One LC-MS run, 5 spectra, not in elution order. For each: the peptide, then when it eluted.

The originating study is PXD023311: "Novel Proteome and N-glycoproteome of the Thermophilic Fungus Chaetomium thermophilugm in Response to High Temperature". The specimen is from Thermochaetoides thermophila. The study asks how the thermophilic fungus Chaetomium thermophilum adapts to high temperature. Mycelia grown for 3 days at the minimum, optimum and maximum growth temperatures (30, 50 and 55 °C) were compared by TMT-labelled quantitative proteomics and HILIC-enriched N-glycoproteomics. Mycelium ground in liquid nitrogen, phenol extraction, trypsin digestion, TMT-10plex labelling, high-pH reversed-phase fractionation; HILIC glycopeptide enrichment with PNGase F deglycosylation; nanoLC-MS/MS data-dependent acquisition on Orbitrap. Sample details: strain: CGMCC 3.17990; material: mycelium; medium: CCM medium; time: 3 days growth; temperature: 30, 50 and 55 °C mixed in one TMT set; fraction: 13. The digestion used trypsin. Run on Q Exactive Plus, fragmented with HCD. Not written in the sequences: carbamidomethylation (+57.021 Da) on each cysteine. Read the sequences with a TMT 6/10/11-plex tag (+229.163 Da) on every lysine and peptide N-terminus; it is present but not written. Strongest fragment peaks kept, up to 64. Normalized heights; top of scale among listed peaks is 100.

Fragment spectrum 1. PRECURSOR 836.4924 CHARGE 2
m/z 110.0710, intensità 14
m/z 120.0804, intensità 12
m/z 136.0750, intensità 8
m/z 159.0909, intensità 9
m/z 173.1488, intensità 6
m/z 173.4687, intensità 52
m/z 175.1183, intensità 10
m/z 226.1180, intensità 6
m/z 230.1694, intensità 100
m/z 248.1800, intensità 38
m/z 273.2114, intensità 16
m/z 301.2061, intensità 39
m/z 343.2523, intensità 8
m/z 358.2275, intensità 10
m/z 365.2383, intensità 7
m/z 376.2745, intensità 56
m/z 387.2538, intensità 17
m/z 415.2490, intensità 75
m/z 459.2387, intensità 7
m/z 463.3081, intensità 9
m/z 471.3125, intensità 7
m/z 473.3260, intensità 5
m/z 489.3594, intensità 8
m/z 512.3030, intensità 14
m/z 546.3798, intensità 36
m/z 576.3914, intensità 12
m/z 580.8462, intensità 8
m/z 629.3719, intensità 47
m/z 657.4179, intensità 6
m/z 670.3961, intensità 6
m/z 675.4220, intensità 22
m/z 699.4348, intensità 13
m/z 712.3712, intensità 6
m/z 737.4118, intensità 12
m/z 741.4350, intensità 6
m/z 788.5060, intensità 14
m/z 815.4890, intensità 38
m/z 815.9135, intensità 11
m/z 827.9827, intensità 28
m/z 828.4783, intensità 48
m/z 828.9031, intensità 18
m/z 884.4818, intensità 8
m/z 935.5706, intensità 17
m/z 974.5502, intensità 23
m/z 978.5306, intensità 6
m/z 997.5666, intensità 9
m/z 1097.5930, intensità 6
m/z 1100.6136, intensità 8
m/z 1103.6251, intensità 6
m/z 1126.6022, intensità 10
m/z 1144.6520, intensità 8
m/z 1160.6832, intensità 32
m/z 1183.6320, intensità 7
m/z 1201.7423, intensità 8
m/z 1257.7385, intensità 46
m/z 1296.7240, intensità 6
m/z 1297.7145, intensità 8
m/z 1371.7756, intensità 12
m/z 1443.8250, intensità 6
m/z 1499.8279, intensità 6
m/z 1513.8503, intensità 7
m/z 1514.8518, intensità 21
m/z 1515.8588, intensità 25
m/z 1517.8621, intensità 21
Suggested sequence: ANPPQFLEGIK
Estimated probability: 99%
Matched peaks:
| m/z | ion |
|---|---|
| 120.0804 | immonium F |
| 226.1180 | int(PQ) |
| 230.1694 | cleaved tag |
| 273.2114 | a1 |
| 301.2061 | b1 |
| 376.2745 | y1 |
| 387.2538 | a2 |
| 415.2490 | b2 |
| 489.3594 | y2 |
| 512.3030 | b3 |
| 546.3798 | y3 |
| 580.8462 | y8 2+ |
| 629.3719 | y9 2+ |
| 657.4179 | y4-H2O |
| 675.4220 | y4 |
| 737.4118 | b5 |
| 788.5060 | y5 |
| 827.9827 | p-NH3 2+ |
| 828.4783 | p-NH3 2+ isotope |
| 884.4818 | b6 |
| 935.5706 | y6 |
| 997.5666 | b7 |
| 1126.6022 | b8 |
| 1160.6832 | y8 |
| 1183.6320 | b9 |
| 1257.7385 | y9 |
| 1371.7756 | y10 |
Retention time: 26.7 min

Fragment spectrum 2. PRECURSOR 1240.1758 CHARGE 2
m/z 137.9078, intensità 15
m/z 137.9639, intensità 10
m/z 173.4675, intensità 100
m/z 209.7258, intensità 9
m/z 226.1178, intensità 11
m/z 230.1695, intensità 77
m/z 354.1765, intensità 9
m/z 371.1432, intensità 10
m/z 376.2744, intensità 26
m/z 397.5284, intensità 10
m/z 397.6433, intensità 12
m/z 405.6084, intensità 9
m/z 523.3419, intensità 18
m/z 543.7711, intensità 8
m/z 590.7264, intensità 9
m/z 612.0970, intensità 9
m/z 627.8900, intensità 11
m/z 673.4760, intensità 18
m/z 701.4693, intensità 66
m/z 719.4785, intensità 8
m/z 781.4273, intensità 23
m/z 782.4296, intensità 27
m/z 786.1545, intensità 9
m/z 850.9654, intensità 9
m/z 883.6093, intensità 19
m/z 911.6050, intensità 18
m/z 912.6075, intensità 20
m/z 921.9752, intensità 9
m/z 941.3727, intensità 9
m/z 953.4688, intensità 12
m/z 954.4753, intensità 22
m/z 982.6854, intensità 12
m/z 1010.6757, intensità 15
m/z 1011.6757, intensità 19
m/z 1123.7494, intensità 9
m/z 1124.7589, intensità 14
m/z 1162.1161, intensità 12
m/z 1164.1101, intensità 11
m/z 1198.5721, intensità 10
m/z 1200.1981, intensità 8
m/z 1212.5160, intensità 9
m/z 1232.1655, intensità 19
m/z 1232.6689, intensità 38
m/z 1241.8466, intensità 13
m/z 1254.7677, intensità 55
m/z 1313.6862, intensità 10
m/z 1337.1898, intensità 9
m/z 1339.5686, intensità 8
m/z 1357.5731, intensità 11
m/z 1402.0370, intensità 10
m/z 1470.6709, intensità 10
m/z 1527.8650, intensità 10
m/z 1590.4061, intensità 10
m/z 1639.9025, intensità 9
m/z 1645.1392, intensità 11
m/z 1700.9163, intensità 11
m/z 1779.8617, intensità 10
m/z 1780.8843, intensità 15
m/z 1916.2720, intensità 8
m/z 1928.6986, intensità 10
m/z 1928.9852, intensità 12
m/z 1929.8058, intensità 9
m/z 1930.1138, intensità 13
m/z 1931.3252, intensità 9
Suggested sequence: GGKPIVICNEGDEEFK
Estimated probability: 99%
Matched peaks:
| m/z | ion |
|---|---|
| 230.1695 | cleaved tag |
| 376.2744 | y1 |
| 523.3419 | y2 |
| 673.4760 | a3 |
| 701.4693 | b3 |
| 781.4273 | y4 |
| 883.6093 | a5 |
| 911.6050 | b5 |
| 912.6075 | b5 isotope |
| 953.4688 | y6 |
| 1010.6757 | b6 |
| 1011.6757 | b6 isotope |
| 1123.7494 | b7 |
| 1339.5686 | y9-NH3 |
Retention time: 20.0 min

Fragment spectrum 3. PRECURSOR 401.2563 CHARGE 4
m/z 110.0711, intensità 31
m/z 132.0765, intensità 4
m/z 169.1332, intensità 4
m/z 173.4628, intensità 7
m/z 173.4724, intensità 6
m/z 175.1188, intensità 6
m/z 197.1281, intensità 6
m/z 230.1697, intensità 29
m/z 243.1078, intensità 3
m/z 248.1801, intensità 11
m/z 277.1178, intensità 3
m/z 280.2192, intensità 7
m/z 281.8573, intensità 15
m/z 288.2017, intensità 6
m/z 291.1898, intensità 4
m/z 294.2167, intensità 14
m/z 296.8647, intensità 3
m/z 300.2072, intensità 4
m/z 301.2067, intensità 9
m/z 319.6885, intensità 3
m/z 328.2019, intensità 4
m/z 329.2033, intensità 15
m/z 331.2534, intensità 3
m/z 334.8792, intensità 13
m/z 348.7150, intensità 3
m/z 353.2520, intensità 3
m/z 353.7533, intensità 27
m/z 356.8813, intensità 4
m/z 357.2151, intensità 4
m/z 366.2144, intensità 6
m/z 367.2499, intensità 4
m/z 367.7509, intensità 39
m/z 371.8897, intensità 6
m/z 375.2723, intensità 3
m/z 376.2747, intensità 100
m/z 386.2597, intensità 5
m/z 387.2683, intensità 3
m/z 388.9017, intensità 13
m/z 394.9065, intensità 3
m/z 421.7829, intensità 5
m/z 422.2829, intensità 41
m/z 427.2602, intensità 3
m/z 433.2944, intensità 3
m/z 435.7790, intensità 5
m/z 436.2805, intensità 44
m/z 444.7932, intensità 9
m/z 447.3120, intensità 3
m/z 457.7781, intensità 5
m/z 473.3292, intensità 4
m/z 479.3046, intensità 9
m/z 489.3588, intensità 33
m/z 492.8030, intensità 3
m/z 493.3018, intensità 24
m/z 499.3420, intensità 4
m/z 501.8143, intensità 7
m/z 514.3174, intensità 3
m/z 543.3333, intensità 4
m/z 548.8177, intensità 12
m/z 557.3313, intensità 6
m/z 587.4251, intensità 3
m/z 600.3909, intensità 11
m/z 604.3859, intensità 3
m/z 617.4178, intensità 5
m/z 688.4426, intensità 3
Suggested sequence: KFHNQIK
Estimated probability: 99%
Matched peaks:
| m/z | ion |
|---|---|
| 110.0711 | immonium H |
| 230.1697 | cleaved tag |
| 243.1078 | int(NQ) |
| 291.1898 | b3 3+ |
| 294.2167 | b1 2+ |
| 329.2033 | b4 3+ |
| 367.7509 | b2 2+ |
| 371.8897 | b5 3+ |
| 376.2747 | y1 |
| 436.2805 | b3 2+ |
| 489.3588 | y2 |
| 493.3018 | b4 2+ |
| 548.8177 | b5-NH3 2+ |
| 557.3313 | b5 2+ |
| 587.4251 | b1 |
| 600.3909 | y3-NH3 |
| 617.4178 | y3 |
Retention time: 10.7 min

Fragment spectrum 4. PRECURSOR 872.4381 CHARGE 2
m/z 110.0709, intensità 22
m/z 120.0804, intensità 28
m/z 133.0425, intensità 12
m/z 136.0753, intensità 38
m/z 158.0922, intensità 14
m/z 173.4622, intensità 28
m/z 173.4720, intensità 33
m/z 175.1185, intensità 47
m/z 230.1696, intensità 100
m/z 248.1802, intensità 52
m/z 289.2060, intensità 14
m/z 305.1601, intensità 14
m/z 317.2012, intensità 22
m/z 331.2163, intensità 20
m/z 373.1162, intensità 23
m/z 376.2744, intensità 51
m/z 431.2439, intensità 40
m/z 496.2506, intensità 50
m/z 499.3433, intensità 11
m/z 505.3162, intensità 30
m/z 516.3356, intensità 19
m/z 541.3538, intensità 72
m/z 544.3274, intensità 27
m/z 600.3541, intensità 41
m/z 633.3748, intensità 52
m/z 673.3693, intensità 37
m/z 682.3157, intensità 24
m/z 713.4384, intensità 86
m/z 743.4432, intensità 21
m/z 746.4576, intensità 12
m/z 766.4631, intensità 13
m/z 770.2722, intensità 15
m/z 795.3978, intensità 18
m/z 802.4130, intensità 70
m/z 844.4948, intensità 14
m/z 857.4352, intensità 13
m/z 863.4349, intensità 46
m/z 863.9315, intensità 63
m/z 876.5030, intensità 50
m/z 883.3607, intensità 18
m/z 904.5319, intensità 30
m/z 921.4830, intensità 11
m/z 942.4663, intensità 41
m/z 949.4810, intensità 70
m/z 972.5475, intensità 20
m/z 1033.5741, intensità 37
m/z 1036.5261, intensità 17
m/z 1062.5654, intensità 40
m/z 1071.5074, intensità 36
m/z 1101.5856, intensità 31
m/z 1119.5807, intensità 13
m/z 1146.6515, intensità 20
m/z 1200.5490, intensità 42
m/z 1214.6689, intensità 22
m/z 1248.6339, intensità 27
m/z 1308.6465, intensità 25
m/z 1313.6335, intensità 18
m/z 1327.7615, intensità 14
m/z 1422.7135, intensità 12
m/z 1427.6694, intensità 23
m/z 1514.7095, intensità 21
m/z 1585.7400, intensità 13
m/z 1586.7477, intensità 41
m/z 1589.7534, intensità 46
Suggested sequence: SNIEEFIGESSFR
Estimated probability: 99%
Matched peaks:
| m/z | ion |
|---|---|
| 120.0804 | immonium F |
| 158.0922 | y1-NH3 |
| 175.1185 | y1 |
| 230.1696 | cleaved tag |
| 289.2060 | a1 |
| 305.1601 | y2-NH3 |
| 317.2012 | b1 |
| 431.2439 | b2 |
| 496.2506 | y4 |
| 516.3356 | a3 |
| 544.3274 | b3 |
| 673.3693 | b4 |
| 682.3157 | y6 |
| 795.3978 | y7 |
| 802.4130 | b5 |
| 863.4349 | p-H2O 2+ |
| 863.9315 | p-NH3 2+ |
| 921.4830 | a6 |
| 942.4663 | y8 |
| 949.4810 | b6 |
| 1062.5654 | b7 |
| 1071.5074 | y9 |
| 1119.5807 | b8 |
| 1200.5490 | y10 |
| 1248.6339 | b9 |
| 1313.6335 | y11 |
| 1427.6694 | y12 |
Retention time: 29.1 min

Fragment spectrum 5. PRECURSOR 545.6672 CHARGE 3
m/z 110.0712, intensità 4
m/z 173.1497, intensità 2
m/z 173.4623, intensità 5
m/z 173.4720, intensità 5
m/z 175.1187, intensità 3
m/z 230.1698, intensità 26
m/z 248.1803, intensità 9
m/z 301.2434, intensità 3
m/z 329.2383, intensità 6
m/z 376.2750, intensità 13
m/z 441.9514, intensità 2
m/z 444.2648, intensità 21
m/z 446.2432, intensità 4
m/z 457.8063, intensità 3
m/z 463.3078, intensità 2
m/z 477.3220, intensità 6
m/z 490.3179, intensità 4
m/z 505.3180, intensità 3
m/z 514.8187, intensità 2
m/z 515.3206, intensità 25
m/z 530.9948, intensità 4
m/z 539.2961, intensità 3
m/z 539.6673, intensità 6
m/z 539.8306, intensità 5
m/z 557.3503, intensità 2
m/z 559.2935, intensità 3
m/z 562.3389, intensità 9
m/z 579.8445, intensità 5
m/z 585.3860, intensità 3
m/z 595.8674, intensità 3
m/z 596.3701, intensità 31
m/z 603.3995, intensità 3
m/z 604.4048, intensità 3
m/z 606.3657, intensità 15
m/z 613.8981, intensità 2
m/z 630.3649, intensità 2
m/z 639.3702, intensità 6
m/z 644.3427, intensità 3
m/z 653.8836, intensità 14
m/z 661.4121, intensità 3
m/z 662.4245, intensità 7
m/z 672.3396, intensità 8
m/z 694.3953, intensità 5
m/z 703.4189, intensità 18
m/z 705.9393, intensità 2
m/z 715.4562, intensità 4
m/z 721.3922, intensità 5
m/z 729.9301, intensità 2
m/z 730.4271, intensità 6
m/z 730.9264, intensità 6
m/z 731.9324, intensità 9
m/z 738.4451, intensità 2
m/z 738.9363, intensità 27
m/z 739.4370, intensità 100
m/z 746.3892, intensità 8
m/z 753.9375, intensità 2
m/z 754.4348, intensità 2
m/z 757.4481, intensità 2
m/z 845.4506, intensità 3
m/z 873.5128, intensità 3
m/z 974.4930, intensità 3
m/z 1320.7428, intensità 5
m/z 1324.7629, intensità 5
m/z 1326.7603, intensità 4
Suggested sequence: VDIKDETK
Estimated probability: 99%
Matched peaks:
| m/z | ion |
|---|---|
| 230.1698 | cleaved tag |
| 301.2434 | a1 |
| 329.2383 | b1 |
| 376.2750 | y1 |
| 444.2648 | b2 |
| 457.8063 | b4 2+ |
| 477.3220 | y2 |
| 515.3206 | b5 2+ |
| 539.6673 | p-H2O 3+ |
| 539.8306 | y5 2+ |
| 557.3503 | b3 |
| 579.8445 | b6 2+ |
| 596.3701 | y6 2+ |
| 606.3657 | y3 |
| 630.3649 | b7 2+ |
| 653.8836 | y7 2+ |
| 721.3922 | y4 |
Retention time: 15.2 min